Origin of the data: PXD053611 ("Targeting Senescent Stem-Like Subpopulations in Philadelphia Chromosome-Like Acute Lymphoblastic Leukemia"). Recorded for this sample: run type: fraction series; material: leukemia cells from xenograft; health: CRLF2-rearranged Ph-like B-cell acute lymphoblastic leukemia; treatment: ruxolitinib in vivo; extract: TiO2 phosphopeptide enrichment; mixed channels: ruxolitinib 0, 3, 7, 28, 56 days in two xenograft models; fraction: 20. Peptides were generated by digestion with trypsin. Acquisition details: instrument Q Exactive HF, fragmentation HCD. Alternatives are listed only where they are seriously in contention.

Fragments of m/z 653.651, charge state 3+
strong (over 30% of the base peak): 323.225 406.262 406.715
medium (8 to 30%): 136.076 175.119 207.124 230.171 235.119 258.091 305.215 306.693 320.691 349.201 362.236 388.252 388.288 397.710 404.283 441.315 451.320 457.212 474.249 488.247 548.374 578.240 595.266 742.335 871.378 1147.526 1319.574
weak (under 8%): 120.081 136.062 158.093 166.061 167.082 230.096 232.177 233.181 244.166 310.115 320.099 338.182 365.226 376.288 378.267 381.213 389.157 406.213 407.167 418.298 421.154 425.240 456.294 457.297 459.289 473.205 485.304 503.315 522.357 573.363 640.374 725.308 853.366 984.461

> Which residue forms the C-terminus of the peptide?
Arginine, written R.

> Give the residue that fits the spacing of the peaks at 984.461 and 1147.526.
The match is tyrosine (Y): gap 163.065, residue mass 163.063.

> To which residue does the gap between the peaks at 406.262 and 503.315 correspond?
Gap: 97.053 | Match: proline (P) | Residue mass: 97.053

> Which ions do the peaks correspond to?
175.119 is y1; 338.182 is y2; 595.266 is y4; 742.335 is y5; 871.378 is y6; 984.461 is y7; 1147.526 is y8; 1319.574 is y10; 406.262 is b1; 503.315 is b2; 640.374 is b3; 320.691 is b3^2+; 349.201 is b4^2+; 406.715 is b5^2+; 488.247 is b6^2+; 158.093 is y1-NH3; 578.240 is y4-NH3; 725.308 is y5-NH3; 853.366 is y6-H2O; 485.304 is b2-H2O; 397.710 is b5-H2O^2+; 378.267 is a1; 207.124 is PH-CO internal; 230.096 is PC[+57.0215]-CO internal; 235.119 is PH internal; 258.091 is PC[+57.0215] internal; 310.115 is HGD internal; 407.167 is PHGD internal; 421.154 is PC[+57.0215]Y internal; 120.081 is imm. F; 136.076 is imm. Y; 305.215 is cleaved tag

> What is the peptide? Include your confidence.
[+304.2071]-TPHGDYIEFPC[+57.0215]YR (firm)